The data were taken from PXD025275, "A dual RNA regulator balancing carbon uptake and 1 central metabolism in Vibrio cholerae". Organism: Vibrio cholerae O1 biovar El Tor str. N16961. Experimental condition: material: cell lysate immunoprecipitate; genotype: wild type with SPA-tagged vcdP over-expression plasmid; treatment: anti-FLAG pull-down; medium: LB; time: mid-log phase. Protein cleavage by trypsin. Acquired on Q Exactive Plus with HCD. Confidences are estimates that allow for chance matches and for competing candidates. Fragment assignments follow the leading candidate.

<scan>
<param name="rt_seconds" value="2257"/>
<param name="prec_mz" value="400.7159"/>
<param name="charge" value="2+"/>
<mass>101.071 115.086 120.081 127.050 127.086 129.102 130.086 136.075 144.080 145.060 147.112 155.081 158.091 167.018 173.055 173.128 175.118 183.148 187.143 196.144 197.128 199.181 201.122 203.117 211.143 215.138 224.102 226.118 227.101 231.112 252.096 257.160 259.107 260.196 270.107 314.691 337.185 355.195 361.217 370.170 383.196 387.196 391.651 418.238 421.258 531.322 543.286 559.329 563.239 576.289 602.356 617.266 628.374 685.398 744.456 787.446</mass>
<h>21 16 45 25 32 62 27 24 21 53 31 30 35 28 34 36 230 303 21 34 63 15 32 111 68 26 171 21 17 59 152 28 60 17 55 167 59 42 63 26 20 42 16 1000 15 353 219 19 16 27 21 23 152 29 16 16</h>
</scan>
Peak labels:
175.118	y1
361.217	y3
418.238	y4
531.322	y5
628.374	y6
314.691	y6++
685.398	y7
173.055	b2
270.107	b3
158.091	y1-NH3
257.160	y2-NH3
252.096	b3-H2O
145.060	a2
127.086	internal GP-CO
155.081	internal GP
183.148	internal PI-CO
211.143	internal PI
355.195	internal PIGS
Rank 1: N(+0.98)GPIGSVR
Probability correct: 99%
Mods: deamidation on N1
Chemical formula: C33H57N11O12
Species: Vibrio cholerae
Neutral mass: 799.417 Da